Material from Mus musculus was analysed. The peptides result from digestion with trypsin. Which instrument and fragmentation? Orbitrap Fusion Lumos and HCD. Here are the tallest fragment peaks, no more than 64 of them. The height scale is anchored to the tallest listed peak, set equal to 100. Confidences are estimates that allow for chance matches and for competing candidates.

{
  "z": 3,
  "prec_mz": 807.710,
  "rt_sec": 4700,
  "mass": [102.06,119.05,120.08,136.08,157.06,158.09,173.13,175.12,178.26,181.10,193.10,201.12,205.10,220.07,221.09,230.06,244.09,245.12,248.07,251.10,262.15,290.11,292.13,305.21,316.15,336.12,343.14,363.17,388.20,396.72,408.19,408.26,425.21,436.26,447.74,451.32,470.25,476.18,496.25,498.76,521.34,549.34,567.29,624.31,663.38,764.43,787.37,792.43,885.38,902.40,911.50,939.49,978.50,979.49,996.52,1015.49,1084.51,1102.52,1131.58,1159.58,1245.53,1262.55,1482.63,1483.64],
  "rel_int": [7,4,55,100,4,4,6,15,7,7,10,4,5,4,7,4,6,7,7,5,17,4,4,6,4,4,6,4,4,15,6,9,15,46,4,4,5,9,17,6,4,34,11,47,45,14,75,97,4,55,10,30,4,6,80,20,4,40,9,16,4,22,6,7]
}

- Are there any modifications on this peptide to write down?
  Yes, it carries a TMTpro tag on the N-terminus and carbamidomethylation on C8.

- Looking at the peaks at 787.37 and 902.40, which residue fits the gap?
  A gap of 115.03 fits aspartate (D), residue mass 115.03.

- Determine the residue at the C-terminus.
  R (arginine).

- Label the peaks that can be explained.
  imm. E = 102.06, imm. F = 120.08, imm. Y = 136.08, y1-NH3+ = 158.09, int SL-CO = 173.13, y1+ = 175.12, int GY-CO = 193.10, int SL = 201.12, int FG = 205.10, int C[Carbamidomethyl]S-CO = 220.07, int GY = 221.09, int C[Carbamidomethyl]S-H2O = 230.06, int NE = 244.09, y2-NH3+ = 245.12, int C[Carbamidomethyl]S = 248.07, int YS = 251.10, y2+ = 262.15, int YGA = 292.13, intact tag = 305.21, int SLD = 316.15, int DYG = 336.12, int YGAA = 363.17, y3-NH3+ = 408.19, a1+ = 408.26, y3+ = 425.21, b1+ = 436.26, int C[Carbamidomethyl]SLD = 476.18, y4+ = 496.25, a2+ = 521.34, b2+ = 549.34, y5+ = 567.29, y6+ = 624.31, b3+ = 663.38, a4+ = 764.43, y7+ = 787.37, b4+ = 792.43, y8-NH3+ = 885.38, y8+ = 902.40, a5+ = 911.50, b5+ = 939.49, b6-H2O+ = 978.50, b6-NH3+ = 979.49, b6+ = 996.52, y9+ = 1015.49, y10-H2O+ = 1084.51, y10+ = 1102.52, a7+ = 1131.58, b7+ = 1159.58, y11-NH3+ = 1245.53, y11+ = 1262.55, y13+ = 1482.63, y13+ M+1 = 1483.64

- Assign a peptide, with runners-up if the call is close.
  [TMTpro]-MINEFGYC[Carbamidomethyl]SLDYGAAYSR (confident, 99%)

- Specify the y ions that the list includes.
  y1, y2, y3, y4, y5, y6, y7, y8, y9, y10, y11 and y13.

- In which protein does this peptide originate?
  Titin (Ttn, A2ASS6), residues 1759 to 1776.

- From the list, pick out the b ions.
  b1, b2, b3, b4, b5, b6 and b7.

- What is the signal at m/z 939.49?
  The ion observed at m/z 939.49 is b5+. It represents the first 5 residues (MINEF), charge 1+.